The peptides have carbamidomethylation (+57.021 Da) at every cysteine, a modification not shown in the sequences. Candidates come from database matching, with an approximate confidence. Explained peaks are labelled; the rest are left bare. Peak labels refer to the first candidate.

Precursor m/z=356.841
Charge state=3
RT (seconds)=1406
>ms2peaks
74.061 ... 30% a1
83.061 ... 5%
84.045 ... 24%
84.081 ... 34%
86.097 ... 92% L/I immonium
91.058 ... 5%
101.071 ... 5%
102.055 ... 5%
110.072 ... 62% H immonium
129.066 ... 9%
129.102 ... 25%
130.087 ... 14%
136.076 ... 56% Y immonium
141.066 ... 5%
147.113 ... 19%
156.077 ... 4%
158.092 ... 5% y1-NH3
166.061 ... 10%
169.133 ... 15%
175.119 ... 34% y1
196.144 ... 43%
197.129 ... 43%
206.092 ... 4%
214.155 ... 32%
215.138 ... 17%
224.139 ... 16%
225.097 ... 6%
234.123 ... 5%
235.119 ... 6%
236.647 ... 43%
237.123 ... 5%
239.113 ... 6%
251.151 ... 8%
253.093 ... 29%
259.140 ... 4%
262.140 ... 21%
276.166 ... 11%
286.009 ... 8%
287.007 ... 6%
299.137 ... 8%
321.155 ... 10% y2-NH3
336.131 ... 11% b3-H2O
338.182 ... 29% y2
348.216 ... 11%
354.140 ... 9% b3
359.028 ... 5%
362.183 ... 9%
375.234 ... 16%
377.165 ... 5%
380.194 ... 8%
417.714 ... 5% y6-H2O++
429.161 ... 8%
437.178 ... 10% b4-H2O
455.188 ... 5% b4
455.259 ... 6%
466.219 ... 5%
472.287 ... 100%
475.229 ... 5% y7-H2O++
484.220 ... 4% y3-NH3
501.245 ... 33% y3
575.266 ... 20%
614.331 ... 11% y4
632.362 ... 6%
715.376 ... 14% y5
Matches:
* TDHTIYYR (0.99)
Modified residues: none; Calculated mass: 1067.5036 Da; Explained intensity: 38%; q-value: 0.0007; Observed mass: 1067.501 Da

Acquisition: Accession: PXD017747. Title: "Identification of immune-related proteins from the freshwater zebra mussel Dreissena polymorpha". Sample organism: Dreissena polymorpha. Cleaved with trypsin. Measurements were performed with Q Exactive HF as the instrument.